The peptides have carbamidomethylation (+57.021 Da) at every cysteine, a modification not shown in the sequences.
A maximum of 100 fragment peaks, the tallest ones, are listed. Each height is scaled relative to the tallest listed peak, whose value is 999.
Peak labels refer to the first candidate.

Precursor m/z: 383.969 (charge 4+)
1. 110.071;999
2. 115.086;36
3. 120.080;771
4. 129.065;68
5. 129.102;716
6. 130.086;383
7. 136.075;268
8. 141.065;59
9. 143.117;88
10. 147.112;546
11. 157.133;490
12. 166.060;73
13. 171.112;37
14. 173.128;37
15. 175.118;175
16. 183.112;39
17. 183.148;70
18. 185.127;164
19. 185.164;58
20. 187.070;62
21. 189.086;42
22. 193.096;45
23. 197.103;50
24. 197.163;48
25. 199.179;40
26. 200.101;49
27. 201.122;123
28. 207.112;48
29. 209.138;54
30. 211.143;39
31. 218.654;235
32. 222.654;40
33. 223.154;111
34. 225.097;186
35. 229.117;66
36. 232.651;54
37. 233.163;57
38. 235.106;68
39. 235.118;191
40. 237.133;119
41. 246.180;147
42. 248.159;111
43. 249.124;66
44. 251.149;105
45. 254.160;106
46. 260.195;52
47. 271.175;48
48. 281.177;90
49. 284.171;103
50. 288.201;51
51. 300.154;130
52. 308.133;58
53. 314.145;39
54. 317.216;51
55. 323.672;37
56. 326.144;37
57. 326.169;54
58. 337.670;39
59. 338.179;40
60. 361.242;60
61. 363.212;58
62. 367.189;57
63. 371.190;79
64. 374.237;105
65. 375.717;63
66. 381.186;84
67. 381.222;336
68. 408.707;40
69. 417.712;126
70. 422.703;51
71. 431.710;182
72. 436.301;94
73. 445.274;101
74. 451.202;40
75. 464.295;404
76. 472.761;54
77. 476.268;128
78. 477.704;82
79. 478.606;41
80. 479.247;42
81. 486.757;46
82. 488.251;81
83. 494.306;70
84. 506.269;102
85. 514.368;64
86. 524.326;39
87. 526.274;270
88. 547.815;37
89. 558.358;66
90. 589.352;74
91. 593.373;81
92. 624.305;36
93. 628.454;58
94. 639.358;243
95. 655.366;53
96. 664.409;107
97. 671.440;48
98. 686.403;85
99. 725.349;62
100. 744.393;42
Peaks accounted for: 147.112 is y1 +K; 246.180 is y2 +V; 317.216 is y3 +A; 374.237 is y4 +G; 445.274 is y5 +A; 558.358 is y6 +L; 671.440 is y7 +L; 547.815 is y11^2; 189.086 is b2 +TS; 326.144 is b3 +H; 725.349 is b7; 431.710 is b8^2 +H; 488.251 is b9^2 +L; 129.102 is y1-H2O; 130.086 is y1-NH3; 308.133 is b3-H2O; 422.703 is b8-H2O^2; 479.247 is b9-H2O^2; 200.101 is internal AGA; 338.179 is internal SHL; 110.071 is Imm-H
Sequences that fit: {"TSHLSQAHLLAGAVK": "99%"}
Mods: none
Elemental formula: C67H113N21O20
Share of listed intensity explained: 32%
Backbone bonds with an ion: 11 of 14
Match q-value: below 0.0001
Organism: Sparus aurata
Precursor neutral mass: 1531.847 Da
Residues whose order the peaks leave open: T1-S2, S5-A7

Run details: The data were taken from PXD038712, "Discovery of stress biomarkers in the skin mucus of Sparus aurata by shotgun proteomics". The sample comes from Sparus aurata. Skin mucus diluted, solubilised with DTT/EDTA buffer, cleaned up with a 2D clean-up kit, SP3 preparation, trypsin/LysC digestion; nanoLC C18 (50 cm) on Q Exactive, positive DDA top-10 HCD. Digestion was done with trypsin. Instrument used: Q Exactive.